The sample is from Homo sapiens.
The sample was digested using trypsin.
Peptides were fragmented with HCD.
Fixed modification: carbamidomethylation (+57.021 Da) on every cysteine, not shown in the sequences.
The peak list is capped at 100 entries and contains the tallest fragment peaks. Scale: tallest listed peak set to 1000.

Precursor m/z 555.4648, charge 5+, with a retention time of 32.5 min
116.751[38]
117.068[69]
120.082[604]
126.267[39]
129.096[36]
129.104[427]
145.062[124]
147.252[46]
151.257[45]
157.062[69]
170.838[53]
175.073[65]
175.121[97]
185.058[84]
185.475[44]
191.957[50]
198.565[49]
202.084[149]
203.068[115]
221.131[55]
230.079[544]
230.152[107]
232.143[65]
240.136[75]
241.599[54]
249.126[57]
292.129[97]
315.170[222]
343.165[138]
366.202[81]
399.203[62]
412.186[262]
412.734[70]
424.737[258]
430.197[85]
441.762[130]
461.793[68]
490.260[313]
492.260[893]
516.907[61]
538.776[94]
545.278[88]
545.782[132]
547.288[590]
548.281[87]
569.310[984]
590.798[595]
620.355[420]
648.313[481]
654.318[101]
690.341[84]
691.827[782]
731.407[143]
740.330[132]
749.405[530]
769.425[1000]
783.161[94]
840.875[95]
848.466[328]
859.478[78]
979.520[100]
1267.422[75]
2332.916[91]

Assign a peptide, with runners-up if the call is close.
SGFTKPIQSENSDSDSNMVEKPYGR
Posterior probability: 99%

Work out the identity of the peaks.
y1 = 175.121; y2 = 232.143; y4 = 492.260; y5 = 620.355; y6 = 749.405; y7 = 848.466; y7^2 = 424.737; y8 = 979.520; y8^2 = 490.260; y9^2 = 547.288; y10^2 = 590.798; y11^2 = 648.313; y12^2 = 691.827; b2 = 145.062; b3 = 292.129; b7 = 731.407; b8 = 859.478; b16^2 = 840.875; y6-H2O^2 = 366.202; y9-NH3^2 = 538.776; y13-H2O^2 = 740.330; a2 = 117.068; int(SD-CO) = 175.073; int(SD-H2O) = 185.058; int(NS) = 202.084; int(SD) = 203.068; int(FT-CO) = 221.131; int(TK) = 230.152; int(FT) = 249.126; imm F = 120.082

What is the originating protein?
Ankyrin repeat domain-containing protein 12 (ANKRD12, Q6UB98), residues 4 to 28.